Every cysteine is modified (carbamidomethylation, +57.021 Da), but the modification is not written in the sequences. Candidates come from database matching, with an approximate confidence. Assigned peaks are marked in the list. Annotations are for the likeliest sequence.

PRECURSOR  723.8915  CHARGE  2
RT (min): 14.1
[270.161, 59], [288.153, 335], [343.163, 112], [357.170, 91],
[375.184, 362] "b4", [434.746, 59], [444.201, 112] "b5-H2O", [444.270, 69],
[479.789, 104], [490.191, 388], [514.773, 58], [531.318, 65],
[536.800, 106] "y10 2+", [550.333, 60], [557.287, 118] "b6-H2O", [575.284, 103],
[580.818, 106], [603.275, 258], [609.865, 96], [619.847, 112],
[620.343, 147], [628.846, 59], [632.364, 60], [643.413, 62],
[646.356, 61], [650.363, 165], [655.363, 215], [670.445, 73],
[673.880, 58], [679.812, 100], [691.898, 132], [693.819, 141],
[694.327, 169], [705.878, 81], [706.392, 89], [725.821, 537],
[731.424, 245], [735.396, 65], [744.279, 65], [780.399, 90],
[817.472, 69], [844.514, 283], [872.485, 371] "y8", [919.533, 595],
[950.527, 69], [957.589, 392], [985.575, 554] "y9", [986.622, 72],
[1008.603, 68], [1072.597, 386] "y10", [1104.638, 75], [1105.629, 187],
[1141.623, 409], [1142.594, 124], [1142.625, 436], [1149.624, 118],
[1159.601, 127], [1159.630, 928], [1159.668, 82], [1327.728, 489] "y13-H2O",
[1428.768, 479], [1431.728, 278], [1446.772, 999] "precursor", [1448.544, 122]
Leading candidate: TSSVSITEIISPGR [doubtful] or DVAGFNVGLSAKIK(+27.99) [doubtful]

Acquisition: Digestion: trypsin. Spectra from timsTOF Pro, fragmentation method CID.